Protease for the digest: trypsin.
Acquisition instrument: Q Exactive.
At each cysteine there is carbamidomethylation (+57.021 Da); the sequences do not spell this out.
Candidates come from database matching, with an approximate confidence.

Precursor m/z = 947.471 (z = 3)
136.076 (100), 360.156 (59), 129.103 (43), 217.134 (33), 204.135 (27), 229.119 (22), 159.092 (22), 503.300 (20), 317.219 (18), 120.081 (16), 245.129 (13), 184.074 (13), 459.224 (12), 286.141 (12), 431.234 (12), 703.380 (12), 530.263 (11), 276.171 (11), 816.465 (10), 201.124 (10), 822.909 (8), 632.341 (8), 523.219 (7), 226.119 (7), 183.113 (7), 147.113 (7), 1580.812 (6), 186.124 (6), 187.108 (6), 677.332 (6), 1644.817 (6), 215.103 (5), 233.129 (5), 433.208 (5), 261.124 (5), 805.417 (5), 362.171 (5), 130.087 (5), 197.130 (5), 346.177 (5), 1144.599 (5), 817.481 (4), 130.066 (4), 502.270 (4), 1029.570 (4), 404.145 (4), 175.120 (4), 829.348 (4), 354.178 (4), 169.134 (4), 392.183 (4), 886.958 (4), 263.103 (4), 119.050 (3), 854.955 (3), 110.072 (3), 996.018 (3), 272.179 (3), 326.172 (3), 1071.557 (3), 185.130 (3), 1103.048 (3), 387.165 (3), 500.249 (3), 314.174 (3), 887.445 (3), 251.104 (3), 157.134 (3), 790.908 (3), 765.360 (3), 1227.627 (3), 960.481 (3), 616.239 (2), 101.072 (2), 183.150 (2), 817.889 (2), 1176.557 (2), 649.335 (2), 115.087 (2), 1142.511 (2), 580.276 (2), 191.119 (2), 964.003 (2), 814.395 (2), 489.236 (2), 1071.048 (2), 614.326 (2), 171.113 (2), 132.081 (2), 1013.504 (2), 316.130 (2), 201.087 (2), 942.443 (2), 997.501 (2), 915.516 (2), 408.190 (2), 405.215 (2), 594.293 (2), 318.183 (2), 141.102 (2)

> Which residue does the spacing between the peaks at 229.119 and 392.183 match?
The gap amounts to 163.064; the matching residue is tyrosine (Y) at residue mass 163.063.

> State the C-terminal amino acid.
Residue: lysine (K).

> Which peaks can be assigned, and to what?
147.113 y1 +K; 204.135 y2 +G; 317.219 y3 +L; 503.300 y4 +W; 632.341 y5 +E; 703.380 y6 +A; 816.465 y7 +L; 1029.570 y9 +NV; 1144.599 y10 +D; 1644.817 y14; 822.909 y14^2+; 886.958 y15^2+ +K; 960.481 y16^2+ +F; 996.018 y17^2+ +A; 1103.048 y19^2+ +DV; 229.119 b2 +LD; 392.183 b3 +Y; 489.236 b4 +P; 129.103 y1-H2O; 130.087 y1-NH3; 186.124 y2-H2O; 187.108 y2-NH3; 614.326 y5-H2O; 1580.812 y14-CH4SO; 790.908 y14-CH4SO^2+; 814.395 y14-NH3^2+; 854.955 y15-CH4SO^2+; 201.124 a2; 157.134 LA-CO internal; 171.113 VA internal; 185.130 LA internal; 201.087 AE internal; 215.103 DV internal; 217.134 PF-CO internal; 226.119 PQ internal; 233.129 YP-CO internal; 245.129 PF internal; 261.124 YP internal; 263.103 FD internal; 276.171 FK internal; 286.141 DVA internal; 314.174 LAE internal; 316.130 EW internal; 318.183 VAF internal; 354.178 PQQ internal; 360.156 PFD internal; 362.171 FDV internal; 387.165 AEW internal; 408.190 YPF internal; 433.208 FDVA internal; 459.224 PFDV internal; 500.249 LAEW internal; 523.219 DYPF internal; 530.263 PFDVA internal; 616.239 PQQM(+15.99)D internal; 677.332 PFDVAF internal; 101.072 Imm-Q; 120.081 Imm-F; 136.076 Imm-Y; 159.092 Imm-W

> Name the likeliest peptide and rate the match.
#1 LDYPFDVAFKPQQM(+15.99)DNVLAEWLGK: very high, 99%